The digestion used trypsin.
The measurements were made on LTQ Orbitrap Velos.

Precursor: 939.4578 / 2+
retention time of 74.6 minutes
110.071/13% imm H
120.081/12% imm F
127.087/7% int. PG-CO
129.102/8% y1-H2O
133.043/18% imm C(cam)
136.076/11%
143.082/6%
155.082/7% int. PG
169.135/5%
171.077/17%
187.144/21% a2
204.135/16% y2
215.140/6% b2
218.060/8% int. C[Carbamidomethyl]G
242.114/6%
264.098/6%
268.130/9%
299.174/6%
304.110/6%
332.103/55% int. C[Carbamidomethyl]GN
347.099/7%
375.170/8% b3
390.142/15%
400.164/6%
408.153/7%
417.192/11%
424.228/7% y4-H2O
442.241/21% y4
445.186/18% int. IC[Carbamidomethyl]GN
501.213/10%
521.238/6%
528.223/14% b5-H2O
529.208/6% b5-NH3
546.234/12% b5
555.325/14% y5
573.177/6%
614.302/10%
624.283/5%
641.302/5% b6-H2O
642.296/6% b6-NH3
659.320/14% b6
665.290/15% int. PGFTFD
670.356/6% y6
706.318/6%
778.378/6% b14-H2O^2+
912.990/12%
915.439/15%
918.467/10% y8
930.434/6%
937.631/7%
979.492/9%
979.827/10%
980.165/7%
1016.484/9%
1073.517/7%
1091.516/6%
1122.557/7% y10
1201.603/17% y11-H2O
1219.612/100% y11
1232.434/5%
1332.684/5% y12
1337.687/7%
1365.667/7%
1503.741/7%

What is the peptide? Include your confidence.
TIC[Carbamidomethyl]GNIPGFTFDIHTGK
Est. probability: 0.90

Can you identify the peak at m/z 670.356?
The m/z 670.356 peak is y6, meaning the last 6 residues (DIHTGK), charge 1+.

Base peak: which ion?
m/z 1219.612 is labelled y11, which refers to the last 11 residues (PGFTFDIHTGK), charge 1+.

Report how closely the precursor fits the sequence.
theoretical_mz=939.4644; error=-7.0 ppm.